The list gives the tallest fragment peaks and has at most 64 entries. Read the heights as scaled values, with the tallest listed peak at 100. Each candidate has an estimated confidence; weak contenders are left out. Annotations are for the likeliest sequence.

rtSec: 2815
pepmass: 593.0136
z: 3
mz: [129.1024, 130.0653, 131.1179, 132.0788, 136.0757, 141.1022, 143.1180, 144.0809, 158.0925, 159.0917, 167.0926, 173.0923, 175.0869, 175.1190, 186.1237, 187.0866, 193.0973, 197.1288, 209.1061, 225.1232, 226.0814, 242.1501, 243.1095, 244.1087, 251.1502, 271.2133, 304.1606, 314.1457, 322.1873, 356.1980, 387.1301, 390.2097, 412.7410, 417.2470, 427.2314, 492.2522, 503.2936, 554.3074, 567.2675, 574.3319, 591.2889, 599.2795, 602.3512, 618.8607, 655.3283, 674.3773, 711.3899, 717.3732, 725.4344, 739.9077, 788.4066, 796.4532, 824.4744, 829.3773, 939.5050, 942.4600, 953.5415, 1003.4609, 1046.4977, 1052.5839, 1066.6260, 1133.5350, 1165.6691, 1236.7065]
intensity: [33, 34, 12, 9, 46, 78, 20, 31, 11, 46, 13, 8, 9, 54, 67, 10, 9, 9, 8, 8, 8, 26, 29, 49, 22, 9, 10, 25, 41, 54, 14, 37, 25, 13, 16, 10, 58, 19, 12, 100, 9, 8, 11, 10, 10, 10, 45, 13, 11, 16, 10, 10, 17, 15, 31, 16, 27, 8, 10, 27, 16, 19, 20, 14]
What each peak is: y1 +R 175.1190, y4 +GSA 390.2097, y5 +L 503.2936, y6 +A 574.3319, y7 +H 711.3899, y7++ 356.1980, y8 +L 824.4744, y8++ 412.7410, y9 +D 939.5050, y10 +L 1052.5839, y11 +L 1165.6691, y12 +A 1236.7065, y12++ 618.8607, y14++ +NQ 739.9077, y15++ +L 796.4532, b1 +[Carbamidomethyl]-K 186.1237, b6 725.4344, b8 +LD 953.5415, b9 +L 1066.6260, b10++ +H 602.3512, y1-NH3 158.0925, y13-NH3++ 674.3773, b2-H2O++ 141.1022, a2 271.2133, int. ALG 242.1501, int. NQ 243.1095, int. LH 251.1502, int. NQA 314.1457, int. LHA 322.1873, int. LNQA 427.2314
Rank 1: [Carbamidomethyl]-KLNQALLDLHALGSAR 0.75; alternatively K[Carbamidomethyl]LNQALLDLHALGSAR 0.15
Protein: Ferritin light chain (FTL, P02792)
Location: 106-121
Measured neutral mass: 1776.019 Da

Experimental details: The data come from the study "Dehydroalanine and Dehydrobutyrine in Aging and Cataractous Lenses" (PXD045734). Species: Homo sapiens. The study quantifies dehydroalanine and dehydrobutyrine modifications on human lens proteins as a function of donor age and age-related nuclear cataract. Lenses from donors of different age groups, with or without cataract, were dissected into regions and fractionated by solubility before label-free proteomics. Conditions of this sample: material: lens fiber cells; extract: urea-insoluble fraction; lens region: inner nucleus. Proteins were subjected to digestion with trypsin. Instrument = Q Exactive; fragmentation = HCD.